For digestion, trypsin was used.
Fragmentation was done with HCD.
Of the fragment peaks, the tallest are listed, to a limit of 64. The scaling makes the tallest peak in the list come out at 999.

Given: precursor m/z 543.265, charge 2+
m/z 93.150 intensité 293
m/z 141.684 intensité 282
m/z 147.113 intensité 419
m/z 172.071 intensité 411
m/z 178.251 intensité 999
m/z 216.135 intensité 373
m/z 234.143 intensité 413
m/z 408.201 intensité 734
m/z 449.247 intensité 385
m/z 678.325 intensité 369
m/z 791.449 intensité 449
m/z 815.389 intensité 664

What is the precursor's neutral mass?
By the relation M = (m/z − 1.00728) × 2, M is 1084.515 Da.

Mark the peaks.
y_1+ 147.113
y_2+ 234.143
y_6+ 678.325
y_7+ 815.389
b_2+ 172.071
b_4+ 408.201
y_2-H2O+ 216.135

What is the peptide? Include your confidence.
GNVHEDTVSK
Estimated probability: 99%
Next best: none